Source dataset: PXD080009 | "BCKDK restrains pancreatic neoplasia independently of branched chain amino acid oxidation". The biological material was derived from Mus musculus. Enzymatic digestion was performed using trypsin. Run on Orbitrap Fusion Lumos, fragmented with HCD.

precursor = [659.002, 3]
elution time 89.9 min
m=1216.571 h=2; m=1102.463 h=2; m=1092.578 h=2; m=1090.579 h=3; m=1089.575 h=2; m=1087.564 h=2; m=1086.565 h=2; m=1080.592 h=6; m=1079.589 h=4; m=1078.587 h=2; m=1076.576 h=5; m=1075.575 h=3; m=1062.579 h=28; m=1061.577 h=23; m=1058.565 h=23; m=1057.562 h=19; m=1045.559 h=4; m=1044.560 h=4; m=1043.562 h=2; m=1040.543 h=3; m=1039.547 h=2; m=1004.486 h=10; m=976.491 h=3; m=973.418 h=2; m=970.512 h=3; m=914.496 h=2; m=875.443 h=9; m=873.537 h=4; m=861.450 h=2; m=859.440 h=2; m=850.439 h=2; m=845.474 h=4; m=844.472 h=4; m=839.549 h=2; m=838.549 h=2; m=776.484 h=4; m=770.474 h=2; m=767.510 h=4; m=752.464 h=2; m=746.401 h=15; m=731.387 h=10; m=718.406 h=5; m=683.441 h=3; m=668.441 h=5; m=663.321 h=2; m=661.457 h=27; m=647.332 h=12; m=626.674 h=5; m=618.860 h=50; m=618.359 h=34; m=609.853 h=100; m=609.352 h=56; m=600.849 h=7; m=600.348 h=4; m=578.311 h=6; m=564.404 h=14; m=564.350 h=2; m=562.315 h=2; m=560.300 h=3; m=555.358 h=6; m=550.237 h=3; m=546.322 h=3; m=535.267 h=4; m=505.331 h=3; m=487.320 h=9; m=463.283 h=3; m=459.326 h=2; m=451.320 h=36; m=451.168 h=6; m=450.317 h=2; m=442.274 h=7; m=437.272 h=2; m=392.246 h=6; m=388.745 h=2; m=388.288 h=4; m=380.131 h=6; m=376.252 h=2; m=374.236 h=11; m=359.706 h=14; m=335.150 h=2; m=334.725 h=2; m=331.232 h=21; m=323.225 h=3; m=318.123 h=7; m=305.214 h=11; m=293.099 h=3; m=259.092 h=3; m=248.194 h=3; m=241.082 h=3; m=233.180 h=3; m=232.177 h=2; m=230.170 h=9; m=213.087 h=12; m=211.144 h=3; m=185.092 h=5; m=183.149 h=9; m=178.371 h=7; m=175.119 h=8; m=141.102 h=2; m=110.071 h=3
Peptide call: [TMTpro]-SADS[Phospho]VEEPDPLK[TMTpro] 99%
Modified residues: a TMTpro tag on the N-terminus, phosphorylation on S4 and a TMTpro tag on K12; Molecular formula: C70[13C]14H138N15[15N]4O32P; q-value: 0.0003; Protein match: Junctional cadherin 5-associated protein (Jcad, Q5DTX6)
Peak annotations:
305.214: intact tag
331.232: y3^2
388.745: y4^2
392.246: b1
437.272: y5^2
451.320: y1
463.283: b2
560.300: b3-H2O
564.404: y2
578.311: b3
647.332: b4-H3PO4
661.457: y3
746.401: b5-H3PO4
776.484: y4
873.537: y5
875.443: b6-H3PO4
973.418: b6
1004.486: b7-H3PO4
1102.463: b7
1216.571: b9-H3PO4